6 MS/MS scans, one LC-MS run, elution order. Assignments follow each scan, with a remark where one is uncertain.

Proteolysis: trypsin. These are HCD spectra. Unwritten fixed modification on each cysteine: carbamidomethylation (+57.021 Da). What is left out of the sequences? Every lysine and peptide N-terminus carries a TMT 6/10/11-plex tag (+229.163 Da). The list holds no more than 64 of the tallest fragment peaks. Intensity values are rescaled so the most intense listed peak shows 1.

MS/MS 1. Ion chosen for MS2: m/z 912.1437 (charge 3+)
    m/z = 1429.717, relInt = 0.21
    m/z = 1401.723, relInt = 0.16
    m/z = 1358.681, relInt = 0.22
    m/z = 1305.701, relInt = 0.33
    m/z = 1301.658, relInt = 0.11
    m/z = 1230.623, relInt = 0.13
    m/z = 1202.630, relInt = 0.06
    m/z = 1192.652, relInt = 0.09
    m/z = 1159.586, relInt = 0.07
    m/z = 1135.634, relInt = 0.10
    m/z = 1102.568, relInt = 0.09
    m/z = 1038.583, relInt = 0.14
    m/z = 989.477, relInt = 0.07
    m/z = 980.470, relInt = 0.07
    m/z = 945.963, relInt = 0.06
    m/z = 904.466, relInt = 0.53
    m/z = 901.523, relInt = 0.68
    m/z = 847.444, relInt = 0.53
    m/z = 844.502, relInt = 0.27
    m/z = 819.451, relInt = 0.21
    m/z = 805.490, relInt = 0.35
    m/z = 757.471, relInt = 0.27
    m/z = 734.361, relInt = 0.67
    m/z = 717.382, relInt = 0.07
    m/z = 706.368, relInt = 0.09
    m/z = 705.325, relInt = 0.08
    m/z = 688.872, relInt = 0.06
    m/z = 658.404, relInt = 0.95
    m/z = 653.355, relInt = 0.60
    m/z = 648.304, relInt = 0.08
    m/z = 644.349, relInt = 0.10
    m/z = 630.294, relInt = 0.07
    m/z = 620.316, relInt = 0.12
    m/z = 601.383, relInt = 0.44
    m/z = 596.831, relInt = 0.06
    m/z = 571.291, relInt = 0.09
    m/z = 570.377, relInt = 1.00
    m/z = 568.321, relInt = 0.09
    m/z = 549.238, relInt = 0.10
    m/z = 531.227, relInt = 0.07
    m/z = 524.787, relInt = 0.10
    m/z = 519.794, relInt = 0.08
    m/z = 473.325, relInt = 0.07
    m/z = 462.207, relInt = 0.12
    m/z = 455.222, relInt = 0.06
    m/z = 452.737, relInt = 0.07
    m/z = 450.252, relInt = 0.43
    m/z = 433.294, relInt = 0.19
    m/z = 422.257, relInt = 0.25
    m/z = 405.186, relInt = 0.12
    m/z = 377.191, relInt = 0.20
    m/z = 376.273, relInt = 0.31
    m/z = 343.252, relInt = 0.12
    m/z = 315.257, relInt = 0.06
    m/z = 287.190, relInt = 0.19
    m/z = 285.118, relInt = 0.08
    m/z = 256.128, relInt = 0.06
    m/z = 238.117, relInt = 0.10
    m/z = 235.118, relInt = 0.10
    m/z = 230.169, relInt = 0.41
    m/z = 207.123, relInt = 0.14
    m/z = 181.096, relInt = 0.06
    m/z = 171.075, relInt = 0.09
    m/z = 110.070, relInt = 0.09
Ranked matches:
#1 GYP[Oxidation]GNIGPTGAAGAP[Oxidation]GPHGSVGPAGK (prob. 0.75)
#2 something else (prob. 0.25)
Identified fragments: 376.27 (y1+ +K), 433.29 (y2+ +G), 601.38 (y4+ +PA), 658.40 (y5+ +G), 757.47 (y6+ +V), 844.50 (y7+ +S), 901.52 (y8+ +G), 1038.58 (y9+ +H), 519.79 (y9++), 1135.63 (y10+ +P), 568.32 (y10++), 1192.65 (y11+ +G), 596.83 (y11++), 1305.70 (y12+ +P[Oxidation]), 653.36 (y12++), 688.87 (y13++ +A), 717.38 (y14++ +G), 287.19 (b1+ +G), 450.25 (b2+ +Y), 620.32 (b4+ +P[Oxidation]G), 734.36 (b5+ +N), 847.44 (b6+ +I), 904.47 (b7+ +G), 1102.57 (b9+ +PT), 1159.59 (b10+ +G), 1230.62 (b11+ +A), 1301.66 (b12+ +A), 1358.68 (b13+ +G), 1429.72 (b14+ +A), 945.96 (b19++), 989.48 (b20++ +S), 644.35 (y12-H2O++), 980.47 (b20-H2O++), 422.26 (a2+), 706.37 (a5+), 819.45 (a6+), 1202.63 (a11+), 1401.72 (a14+), 171.08 (internal P[Oxidation]G), 207.12 (internal PH-CO), 235.12 (internal PH), 238.12 (internal GPT-H2O), 256.13 (internal GPT), 285.12 (internal P[Oxidation]GN), 405.19 (internal P[Oxidation]GPH), 455.22 (internal P[Oxidation]GNIG), 462.21 (internal P[Oxidation]GPHG), 549.24 (internal P[Oxidation]GPHGS), 110.07 (imm(H)), 230.17 (tag ion)

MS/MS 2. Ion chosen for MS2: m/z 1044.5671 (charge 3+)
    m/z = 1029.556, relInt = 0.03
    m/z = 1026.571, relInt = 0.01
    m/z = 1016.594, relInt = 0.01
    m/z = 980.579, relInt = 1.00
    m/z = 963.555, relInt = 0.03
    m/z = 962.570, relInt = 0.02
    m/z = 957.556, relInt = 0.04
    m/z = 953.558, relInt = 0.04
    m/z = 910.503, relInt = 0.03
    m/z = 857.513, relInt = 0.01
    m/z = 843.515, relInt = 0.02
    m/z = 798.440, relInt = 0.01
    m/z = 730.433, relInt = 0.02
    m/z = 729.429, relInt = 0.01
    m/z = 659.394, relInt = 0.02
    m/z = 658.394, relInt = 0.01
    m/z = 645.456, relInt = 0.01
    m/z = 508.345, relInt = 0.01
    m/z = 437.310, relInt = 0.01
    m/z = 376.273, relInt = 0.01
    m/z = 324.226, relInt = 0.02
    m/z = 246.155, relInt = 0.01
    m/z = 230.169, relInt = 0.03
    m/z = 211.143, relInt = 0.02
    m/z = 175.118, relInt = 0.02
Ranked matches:
#1 APCTVSVLDTPGPPINFVFEDIRK picked at isotope +1 (prob. 0.45)
#2 something else (prob. 0.55)
Identified fragments: 376.27 (y1+ +K), 645.46 (y3+ +IR), 230.17 (tag ion)

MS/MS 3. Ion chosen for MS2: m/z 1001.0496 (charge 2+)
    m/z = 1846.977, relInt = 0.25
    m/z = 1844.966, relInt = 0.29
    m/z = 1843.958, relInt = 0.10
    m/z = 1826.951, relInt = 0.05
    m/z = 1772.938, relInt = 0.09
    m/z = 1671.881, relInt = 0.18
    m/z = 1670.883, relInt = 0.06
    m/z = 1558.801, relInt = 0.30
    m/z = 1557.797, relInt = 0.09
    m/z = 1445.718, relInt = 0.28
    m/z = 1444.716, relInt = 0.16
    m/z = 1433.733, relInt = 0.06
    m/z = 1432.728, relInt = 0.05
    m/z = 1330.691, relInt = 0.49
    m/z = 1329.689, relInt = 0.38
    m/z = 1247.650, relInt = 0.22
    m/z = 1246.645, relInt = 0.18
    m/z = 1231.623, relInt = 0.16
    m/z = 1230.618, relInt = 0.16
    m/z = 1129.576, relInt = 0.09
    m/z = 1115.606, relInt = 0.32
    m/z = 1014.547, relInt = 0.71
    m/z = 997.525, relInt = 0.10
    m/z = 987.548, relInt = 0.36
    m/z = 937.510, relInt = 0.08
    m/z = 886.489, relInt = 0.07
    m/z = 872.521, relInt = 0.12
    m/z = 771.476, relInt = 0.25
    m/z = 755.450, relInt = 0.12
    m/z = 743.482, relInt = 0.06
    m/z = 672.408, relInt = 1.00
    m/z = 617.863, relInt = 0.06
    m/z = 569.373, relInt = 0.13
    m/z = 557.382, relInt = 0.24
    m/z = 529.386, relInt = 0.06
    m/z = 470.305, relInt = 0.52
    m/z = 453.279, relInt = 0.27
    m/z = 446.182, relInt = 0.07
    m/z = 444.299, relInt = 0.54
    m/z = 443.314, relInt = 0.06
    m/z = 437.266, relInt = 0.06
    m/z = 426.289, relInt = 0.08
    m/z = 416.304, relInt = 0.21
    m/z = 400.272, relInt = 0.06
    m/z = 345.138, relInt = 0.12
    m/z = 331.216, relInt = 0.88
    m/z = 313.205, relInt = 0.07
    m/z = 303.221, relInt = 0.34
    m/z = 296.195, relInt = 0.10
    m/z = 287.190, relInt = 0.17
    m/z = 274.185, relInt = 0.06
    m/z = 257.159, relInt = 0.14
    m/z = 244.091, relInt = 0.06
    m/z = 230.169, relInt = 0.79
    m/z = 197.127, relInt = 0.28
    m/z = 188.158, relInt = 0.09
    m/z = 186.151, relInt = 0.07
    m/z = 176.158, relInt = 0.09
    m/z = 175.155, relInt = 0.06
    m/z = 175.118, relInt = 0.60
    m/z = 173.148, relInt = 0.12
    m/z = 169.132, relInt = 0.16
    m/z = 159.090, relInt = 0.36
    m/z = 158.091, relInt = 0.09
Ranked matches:
#1 TILDVTDQMWVPVVR (prob. 0.99)
Explained intensity: 84%
Identified fragments: 175.12 (y1+ +R), 274.19 (y2+ +V), 470.31 (y4+ +PV), 569.37 (y5+ +V), 755.45 (y6+ +W), 886.49 (y7+ +M), 1014.55 (y8+ +Q), 1129.58 (y9+ +D), 1230.62 (y10+ +T), 1329.69 (y11+ +V), 1444.72 (y12+ +D), 1557.80 (y13+ +L), 1670.88 (y14+ +I), 331.22 (b1+ +T), 444.30 (b2+ +I), 557.38 (b3+ +L), 672.41 (b4+ +D), 771.48 (b5+ +V), 872.52 (b6+ +T), 987.55 (b7+ +D), 1115.61 (b8+ +Q), 1246.65 (b9+ +M), 1432.73 (b10+ +W), 158.09 (y1-NH3+), 257.16 (y2-NH3+), 453.28 (y4-NH3+), 997.53 (y8-NH3+), 426.29 (b2-H2O+), 303.22 (a1+), 416.30 (a2+), 529.39 (a3+), 743.48 (a5+), 169.13 (internal VP-CO), 197.13 (internal VP), 244.09 (internal DQ), 296.20 (internal VPV), 345.14 (internal TDQ), 446.18 (internal QMW), 159.09 (imm(W)), 230.17 (tag ion), 1231.62 (y10+ iso1), 1247.65 (b9+ iso1), 1330.69 (y11+ iso1), 1433.73 (b10+ iso1), 1445.72 (y12+ iso1)

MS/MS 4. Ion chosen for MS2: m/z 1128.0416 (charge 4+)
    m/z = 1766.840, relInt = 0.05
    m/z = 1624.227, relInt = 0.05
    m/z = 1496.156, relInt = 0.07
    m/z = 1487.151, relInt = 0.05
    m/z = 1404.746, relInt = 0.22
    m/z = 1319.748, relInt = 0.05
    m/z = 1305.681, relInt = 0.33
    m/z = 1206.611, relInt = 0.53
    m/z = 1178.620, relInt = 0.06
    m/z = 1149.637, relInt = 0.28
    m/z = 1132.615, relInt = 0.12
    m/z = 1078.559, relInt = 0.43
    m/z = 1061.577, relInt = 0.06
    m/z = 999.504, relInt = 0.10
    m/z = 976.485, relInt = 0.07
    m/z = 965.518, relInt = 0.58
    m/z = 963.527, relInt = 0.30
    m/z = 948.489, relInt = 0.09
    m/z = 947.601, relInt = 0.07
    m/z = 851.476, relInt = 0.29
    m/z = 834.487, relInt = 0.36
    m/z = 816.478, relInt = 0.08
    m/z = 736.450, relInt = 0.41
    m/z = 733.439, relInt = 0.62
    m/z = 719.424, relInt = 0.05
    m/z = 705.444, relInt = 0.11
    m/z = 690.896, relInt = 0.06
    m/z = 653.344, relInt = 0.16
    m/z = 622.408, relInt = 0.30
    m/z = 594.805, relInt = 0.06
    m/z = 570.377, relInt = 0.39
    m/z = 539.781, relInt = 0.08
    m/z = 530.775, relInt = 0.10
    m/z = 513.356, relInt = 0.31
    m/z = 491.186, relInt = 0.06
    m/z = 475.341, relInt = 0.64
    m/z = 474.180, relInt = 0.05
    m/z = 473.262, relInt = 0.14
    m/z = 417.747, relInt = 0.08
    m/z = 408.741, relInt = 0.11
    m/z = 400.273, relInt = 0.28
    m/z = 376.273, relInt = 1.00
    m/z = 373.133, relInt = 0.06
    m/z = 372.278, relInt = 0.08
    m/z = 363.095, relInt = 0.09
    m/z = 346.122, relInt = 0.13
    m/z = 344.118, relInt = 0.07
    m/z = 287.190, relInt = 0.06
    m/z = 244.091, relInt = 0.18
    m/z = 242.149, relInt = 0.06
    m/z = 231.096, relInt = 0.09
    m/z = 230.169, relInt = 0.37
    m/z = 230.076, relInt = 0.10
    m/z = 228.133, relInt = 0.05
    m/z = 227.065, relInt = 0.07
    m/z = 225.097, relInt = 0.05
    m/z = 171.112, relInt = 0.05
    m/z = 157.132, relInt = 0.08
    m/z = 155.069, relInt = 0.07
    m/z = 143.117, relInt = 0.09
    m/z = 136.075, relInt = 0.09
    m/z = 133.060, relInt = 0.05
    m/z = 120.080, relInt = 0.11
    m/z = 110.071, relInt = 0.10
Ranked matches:
#1 GILGYTEDQVVSCDFNSNSHSSTFDAGAGIALNDNFVK picked at isotope +1 (prob. 0.80)
#2 something else (prob. 0.20)
Identified fragments: 376.27 (y1+ +K), 475.34 (y2+ +V), 622.41 (y3+ +F), 736.45 (y4+ +N), 851.48 (y5+ +D), 965.52 (y6+ +N), 1149.64 (y8+ +AL), 1319.75 (y10+ +GI), 287.19 (b1+ +G), 400.27 (b2+ +I), 513.36 (b3+ +L), 570.38 (b4+ +G), 733.44 (b5+ +Y), 834.49 (b6+ +T), 963.53 (b7+ +E), 1078.56 (b8+ +D), 1206.61 (b9+ +Q), 1305.68 (b10+ +V), 1404.75 (b11+ +V), 1766.84 (b14+ +SCD), 719.42 (y4-NH3+), 948.49 (y6-NH3+), 1061.58 (y7-NH3+), 1132.62 (y8-NH3+), 816.48 (b6-H2O+), 1487.15 (b25-NH3++), 372.28 (a2+), 705.44 (a5+), 1178.62 (a9+), 143.12 (internal LG-CO), 171.11 (internal LG), 225.10 (internal SH), 228.13 (internal QV), 230.08 (internal ND), 231.10 (internal TE), 242.15 (internal AGI), 244.09 (internal DQ), 344.12 (internal NDN), 346.12 (internal TED), 363.10 (internal SCD), 373.13 (internal EDQ), 474.18 (internal TEDQ), 491.19 (internal NDNF), 110.07 (imm(H)), 120.08 (imm(F)), 136.08 (imm(Y)), 230.17 (tag ion)

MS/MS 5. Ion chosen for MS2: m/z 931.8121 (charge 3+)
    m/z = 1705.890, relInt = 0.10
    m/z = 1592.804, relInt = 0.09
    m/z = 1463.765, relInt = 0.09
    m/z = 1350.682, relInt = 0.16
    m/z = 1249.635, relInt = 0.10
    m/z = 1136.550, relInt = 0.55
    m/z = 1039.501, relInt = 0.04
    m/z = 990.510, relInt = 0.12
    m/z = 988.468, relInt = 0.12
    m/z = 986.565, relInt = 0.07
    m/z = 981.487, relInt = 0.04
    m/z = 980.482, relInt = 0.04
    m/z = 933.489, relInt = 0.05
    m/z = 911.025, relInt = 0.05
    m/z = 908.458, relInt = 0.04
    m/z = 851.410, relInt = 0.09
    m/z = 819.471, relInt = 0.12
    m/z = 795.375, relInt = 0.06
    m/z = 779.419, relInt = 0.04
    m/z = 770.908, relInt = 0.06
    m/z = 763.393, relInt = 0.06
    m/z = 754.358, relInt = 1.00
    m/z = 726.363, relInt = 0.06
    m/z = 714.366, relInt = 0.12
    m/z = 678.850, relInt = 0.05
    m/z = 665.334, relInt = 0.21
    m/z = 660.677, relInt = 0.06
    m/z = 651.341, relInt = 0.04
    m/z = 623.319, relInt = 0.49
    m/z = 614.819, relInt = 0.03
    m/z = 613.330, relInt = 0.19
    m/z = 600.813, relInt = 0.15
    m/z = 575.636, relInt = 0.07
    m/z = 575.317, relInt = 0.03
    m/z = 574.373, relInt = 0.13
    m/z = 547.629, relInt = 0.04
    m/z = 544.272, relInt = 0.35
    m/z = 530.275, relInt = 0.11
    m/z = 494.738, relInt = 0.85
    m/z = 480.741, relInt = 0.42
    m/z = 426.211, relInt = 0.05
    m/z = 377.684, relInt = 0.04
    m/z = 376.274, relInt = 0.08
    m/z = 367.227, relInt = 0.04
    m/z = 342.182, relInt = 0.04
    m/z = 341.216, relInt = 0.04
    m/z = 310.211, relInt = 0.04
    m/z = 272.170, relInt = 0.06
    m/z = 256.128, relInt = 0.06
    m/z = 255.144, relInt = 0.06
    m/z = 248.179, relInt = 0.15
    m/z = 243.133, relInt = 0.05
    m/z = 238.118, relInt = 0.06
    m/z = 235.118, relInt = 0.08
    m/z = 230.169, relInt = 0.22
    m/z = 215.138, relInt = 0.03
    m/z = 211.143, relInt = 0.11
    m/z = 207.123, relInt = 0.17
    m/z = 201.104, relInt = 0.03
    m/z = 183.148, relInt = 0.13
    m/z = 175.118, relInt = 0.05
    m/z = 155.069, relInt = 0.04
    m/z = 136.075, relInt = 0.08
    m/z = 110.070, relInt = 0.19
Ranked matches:
#1 YTEMPHVIEITLPMLCSYLPR picked at isotope +1 (prob. 0.99)
Explained intensity: 70%
Identified fragments: 175.12 (y1+ +R), 272.17 (y2+ +P), 795.38 (y6+), 908.46 (y7+ +L), 1039.50 (y8+ +M), 1136.55 (y9+ +P), 1249.64 (y10+ +L), 1350.68 (y11+ +T), 1463.77 (y12+ +I), 1592.80 (y13+ +E), 1705.89 (y14+ +I), 623.32 (b3+ +YTE), 754.36 (b4+ +M), 851.41 (b5+ +P), 988.47 (b6+ +H), 494.74 (b6++), 544.27 (b7++ +V), 600.81 (b8++ +I), 665.33 (b9++ +E), 255.14 (y2-NH3+), 763.39 (b11-H2O++), 726.36 (a4+), 183.15 (internal LP-CO), 207.12 (internal PH-CO), 211.14 (internal LP), 215.14 (internal IT), 235.12 (internal PH), 243.13 (internal IE), 342.18 (internal LPM), 110.07 (imm(H)), 136.08 (imm(Y)), 230.17 (tag ion)

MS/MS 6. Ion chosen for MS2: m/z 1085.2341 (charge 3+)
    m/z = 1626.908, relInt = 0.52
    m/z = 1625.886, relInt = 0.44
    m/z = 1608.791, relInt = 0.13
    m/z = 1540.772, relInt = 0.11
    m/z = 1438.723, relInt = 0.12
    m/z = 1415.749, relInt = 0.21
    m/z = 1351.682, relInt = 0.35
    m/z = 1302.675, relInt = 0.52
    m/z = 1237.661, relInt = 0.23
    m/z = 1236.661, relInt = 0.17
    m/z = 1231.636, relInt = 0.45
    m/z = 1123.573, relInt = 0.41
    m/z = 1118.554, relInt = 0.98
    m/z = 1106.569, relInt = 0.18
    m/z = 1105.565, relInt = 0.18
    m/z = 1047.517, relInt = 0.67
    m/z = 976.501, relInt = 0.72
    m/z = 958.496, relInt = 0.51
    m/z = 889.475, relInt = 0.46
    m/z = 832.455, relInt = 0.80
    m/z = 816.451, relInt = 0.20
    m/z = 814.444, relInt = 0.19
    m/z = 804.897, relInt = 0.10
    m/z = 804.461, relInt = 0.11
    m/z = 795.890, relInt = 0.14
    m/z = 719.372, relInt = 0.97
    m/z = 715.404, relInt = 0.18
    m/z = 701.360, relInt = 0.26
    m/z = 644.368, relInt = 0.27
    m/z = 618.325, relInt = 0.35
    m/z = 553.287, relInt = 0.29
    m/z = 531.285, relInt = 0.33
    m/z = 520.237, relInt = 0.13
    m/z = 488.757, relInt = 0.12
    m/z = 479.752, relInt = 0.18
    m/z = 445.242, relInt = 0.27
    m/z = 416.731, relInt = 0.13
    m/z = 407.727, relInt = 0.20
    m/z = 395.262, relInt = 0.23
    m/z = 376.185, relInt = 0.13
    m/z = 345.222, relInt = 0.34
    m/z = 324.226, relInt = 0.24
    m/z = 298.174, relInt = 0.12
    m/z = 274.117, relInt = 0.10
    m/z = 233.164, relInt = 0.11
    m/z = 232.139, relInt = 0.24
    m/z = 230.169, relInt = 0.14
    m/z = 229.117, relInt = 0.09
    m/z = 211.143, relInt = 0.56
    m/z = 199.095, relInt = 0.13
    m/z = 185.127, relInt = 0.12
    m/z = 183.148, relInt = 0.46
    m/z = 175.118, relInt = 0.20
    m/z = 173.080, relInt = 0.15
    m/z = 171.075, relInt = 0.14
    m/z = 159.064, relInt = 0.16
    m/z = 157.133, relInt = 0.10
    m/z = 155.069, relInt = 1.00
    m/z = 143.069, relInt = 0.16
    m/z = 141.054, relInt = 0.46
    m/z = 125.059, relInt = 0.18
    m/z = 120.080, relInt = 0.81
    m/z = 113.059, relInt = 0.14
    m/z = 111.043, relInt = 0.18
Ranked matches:
#1 SATETIGSFLDSTSPLLAIAACTALGEIGR picked at isotope +2 (prob. 0.99)
Explained intensity: 74%
Identified fragments: 175.12 (y1+ +R), 232.14 (y2+ +G), 345.22 (y3+ +I), 531.29 (y5+ +GE), 644.37 (y6+ +L), 715.40 (y7+ +A), 816.45 (y8+ +T), 1047.52 (y10+ +AC), 1118.55 (y11+ +A), 1231.64 (y12+ +I), 1302.68 (y13+ +A), 1415.75 (y14+ +L), 1625.89 (y16+ +PL), 618.33 (b4+), 719.37 (b5+ +T), 832.46 (b6+ +I), 889.48 (b7+ +G), 976.50 (b8+ +S), 1123.57 (b9+ +F), 1236.66 (b10+ +L), 1351.68 (b11+ +D), 1438.72 (b12+ +S), 701.36 (b5-H2O+), 814.44 (b6-H2O+), 958.50 (b8-H2O+), 1105.57 (b9-H2O+), 1608.79 (b14-H2O+), 804.46 (a6+), 157.13 (internal LA-CO), 183.15 (internal PL-CO), 185.13 (internal LA), 211.14 (internal PL), 229.12 (internal LD), 298.17 (internal SPL), 324.23 (internal PLL), 376.19 (internal FLD), 395.26 (internal PLLA), 120.08 (imm(F)), 230.17 (tag ion), 1106.57 (b9-H2O+ iso1), 1237.66 (b10+ iso1)